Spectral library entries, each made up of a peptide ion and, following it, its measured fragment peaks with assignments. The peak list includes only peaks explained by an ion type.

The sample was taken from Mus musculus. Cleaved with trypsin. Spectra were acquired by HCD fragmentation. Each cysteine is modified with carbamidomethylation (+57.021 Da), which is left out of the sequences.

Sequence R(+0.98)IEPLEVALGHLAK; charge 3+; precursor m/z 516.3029
- 102.055 ... 600 imm. E
- 110.071 ... 995 imm. H
- 129.102 ... 267 y1-H2O
- 147.113 ... 221 y1
- 201.123 ... 373 y2-NH3
- 218.149 ... 218 y2
- 254.149 ... 661 b2-NH3
- 308.171 ... 424 internal-LGH
- 331.233 ... 185 y3
- 340.185 ... 635 internal-IEP
- 379.208 ... 209 internal-ALGH
- 383.192 ... 187 b3-NH3
- 400.218 ... 236 b3
- 460.265 ... 677 y9-H2O 2+
- 525.313 ... 798 y5
- 574.344 ... 296 y11 2+
- 638.397 ... 571 y6
- 709.433 ... 999 y7
- 722.372 ... 218 b6-NH3
- 739.402 ... 192 b6
- 808.500 ... 443 y8
- 937.544 ... 330 y9
ID confidence: 90%

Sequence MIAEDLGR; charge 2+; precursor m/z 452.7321
- 102.055 ... 48 imm. E
- 104.053 ... 205 imm. M
- 143.118 ... 75 internal-LG-CO
- 158.092 ... 37 y1-NH3
- 171.113 ... 28 internal-LG
- 175.119 ... 143 y1
- 201.087 ... 26 internal-AE
- 201.123 ... 72 internal-DL-CO
- 215.114 ... 28 y2-NH3
- 217.137 ... 999 a2
- 229.118 ... 28 internal-DL
- 232.140 ... 37 y2
- 245.132 ... 126 b2
- 316.114 ... 83 internal-AED
- 345.224 ... 295 y3
- 460.252 ... 139 y4
- 589.294 ... 123 y5
- 660.330 ... 814 y6
- 773.414 ... 147 y7
ID confidence: 99%

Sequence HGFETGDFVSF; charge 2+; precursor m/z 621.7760
- 102.055 ... 38 imm. E
- 110.072 ... 200 imm. H
- 120.081 ... 999 imm. F
- 166.086 ... 802 y1
- 187.108 ... 116 internal-VS
- 195.088 ... 118 b2
- 235.108 ... 111 y2-H2O
- 253.118 ... 719 y2
- 263.103 ... 102 internal-DF
- 274.103 ... 33 internal-TGD
- 324.145 ... 50 b3-H2O
- 334.175 ... 36 y3-H2O
- 342.156 ... 66 b3
- 362.170 ... 36 internal-DFV
- 471.199 ... 97 b4
- 572.247 ... 41 b5
- 629.266 ... 41 b6
- 726.284 ... 74 b7-H2O
- 744.295 ... 482 b7
- 863.369 ... 141 a8
- 873.354 ... 73 b8-H2O
- 891.363 ... 477 b8
- 962.436 ... 100 a9
- 972.422 ... 33 b9-H2O
- 990.432 ... 126 b9
- 1059.451 ... 33 b10-H2O
ID confidence: 99%